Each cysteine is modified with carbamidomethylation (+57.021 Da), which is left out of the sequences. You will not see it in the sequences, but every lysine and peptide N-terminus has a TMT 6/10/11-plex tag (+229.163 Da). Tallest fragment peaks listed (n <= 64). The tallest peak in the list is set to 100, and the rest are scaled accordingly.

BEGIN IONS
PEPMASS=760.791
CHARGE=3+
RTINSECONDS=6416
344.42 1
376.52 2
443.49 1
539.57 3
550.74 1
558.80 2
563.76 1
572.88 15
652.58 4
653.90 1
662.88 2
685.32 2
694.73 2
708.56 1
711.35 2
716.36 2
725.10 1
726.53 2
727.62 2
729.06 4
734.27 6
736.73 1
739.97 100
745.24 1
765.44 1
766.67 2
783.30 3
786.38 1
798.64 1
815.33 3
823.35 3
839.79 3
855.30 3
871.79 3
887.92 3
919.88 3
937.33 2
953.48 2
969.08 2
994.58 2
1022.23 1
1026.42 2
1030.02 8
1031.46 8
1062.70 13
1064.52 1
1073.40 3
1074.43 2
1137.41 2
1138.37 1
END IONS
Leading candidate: NVELTKPM(+15.99)QILYK (high)
Intensity explained: 5% | Protein match: CCR4-NOT transcription complex subunit 1 (CNOT1, A5YKK6) | Position in protein: 2081-2093 | Taxon: Homo sapiens | Order not shown by the fragments: N1-V2, L4-I10, Y12-K13
Fragment matches:
652.58 → y3 +LYK
855.30 → y10++
919.88 → y11++ +E
871.79 → b11++

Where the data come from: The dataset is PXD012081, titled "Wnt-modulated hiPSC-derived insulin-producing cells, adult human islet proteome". Species sampled: Homo sapiens. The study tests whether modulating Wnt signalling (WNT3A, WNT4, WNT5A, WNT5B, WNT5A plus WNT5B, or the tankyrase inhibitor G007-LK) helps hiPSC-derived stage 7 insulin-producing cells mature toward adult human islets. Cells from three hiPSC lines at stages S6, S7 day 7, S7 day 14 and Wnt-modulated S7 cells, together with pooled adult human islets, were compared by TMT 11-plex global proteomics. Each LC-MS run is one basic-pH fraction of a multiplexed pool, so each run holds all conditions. Recorded for this sample: run type: fraction series; material: hiPSC-derived pancreatic endocrine cells and adult pancreatic islets (mixed in TMT pool); extract: basic pH reversed-phase peptide fraction. Digestion was done with trypsin. For these measurements the instrument was Orbitrap Fusion and fragmentation was done by CID. The fragment scans are low resolution (about ±0.5 m/z).